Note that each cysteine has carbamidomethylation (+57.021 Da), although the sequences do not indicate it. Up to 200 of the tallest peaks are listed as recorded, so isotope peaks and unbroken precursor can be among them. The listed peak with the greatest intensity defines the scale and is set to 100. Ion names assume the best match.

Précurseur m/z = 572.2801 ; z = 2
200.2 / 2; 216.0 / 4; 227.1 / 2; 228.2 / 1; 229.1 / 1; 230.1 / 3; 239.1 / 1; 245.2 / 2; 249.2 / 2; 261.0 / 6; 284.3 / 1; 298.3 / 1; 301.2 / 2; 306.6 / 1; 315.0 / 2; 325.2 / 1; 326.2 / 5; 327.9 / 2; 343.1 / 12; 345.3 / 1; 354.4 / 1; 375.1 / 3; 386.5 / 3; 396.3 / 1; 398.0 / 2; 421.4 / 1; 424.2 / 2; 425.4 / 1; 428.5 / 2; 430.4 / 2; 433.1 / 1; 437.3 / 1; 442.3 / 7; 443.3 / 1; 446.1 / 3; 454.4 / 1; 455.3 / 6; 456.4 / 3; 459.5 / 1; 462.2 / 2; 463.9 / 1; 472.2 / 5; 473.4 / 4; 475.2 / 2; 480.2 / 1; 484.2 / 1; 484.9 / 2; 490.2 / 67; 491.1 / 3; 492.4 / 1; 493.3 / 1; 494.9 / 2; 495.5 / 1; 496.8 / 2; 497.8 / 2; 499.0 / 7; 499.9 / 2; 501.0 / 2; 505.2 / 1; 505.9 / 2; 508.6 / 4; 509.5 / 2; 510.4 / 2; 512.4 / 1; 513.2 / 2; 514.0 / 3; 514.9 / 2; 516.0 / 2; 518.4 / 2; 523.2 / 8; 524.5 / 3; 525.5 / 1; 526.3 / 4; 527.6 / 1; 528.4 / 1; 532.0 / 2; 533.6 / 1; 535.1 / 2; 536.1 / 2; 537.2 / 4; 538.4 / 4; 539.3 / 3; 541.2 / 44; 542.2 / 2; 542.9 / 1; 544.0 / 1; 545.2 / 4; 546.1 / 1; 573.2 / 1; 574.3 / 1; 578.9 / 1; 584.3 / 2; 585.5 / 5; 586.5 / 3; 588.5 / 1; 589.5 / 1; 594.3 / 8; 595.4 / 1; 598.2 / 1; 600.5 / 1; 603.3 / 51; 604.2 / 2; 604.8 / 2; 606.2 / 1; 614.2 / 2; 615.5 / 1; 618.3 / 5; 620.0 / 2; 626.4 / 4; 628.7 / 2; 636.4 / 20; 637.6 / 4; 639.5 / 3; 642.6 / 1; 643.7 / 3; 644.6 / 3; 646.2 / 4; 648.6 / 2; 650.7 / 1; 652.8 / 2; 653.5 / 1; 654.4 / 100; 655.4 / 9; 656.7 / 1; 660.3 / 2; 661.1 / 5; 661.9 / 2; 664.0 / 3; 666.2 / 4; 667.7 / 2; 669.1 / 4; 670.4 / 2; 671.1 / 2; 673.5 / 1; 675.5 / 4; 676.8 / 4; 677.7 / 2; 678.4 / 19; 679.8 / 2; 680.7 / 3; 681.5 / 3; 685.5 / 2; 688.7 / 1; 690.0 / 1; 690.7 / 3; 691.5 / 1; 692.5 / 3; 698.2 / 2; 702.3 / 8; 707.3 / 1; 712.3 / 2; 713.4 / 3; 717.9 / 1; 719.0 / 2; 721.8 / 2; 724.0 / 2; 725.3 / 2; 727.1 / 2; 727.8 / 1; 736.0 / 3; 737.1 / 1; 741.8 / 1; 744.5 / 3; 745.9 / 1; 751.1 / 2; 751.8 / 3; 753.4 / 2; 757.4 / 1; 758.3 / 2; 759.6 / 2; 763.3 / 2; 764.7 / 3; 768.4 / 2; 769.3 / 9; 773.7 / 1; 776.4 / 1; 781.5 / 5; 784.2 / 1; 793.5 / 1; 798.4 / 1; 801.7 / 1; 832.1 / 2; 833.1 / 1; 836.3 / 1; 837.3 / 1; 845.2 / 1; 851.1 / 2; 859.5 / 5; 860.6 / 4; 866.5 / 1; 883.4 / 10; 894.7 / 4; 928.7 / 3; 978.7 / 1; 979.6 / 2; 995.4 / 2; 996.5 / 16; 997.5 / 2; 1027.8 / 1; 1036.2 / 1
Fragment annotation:
375.1  y3 +NLE
490.2  y4 +D
603.3  y5 +L
702.3  y6 +V
216.0  b2 +SQ
541.2  b5 +PEV
654.4  b6 +L
769.3  b7 +D
883.4  b8 +N
996.5  b9 +L
472.2  y4-18
523.2  b5-18
636.4  b6-18
491.1  y4 isotope
542.2  b5 isotope
604.2  y5 isotope
637.6  b6-18 isotope
655.4  b6 isotope
997.5  b9 isotope
Match: SQPEVLDNLE 0.99
Modified residues: none
Theoretical neutral mass: 1142.5455 Da
Precursor mass error: +0.1 ppm
Cleavages seen: 7 of 9
Order not shown by the fragments: S1-Q2, P3-E4

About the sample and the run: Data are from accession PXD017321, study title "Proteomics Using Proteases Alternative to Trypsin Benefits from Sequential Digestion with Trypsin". The sample material stems from Schizosaccharomyces pombe OY26. Sample details: strain: oy26; material: whole cell lysate; extract: in-gel digest with GluC. Digested with Glu-C. Run on LTQ Orbitrap Elite, fragmented with CID. Fragment m/z values are accurate only to about 0.5.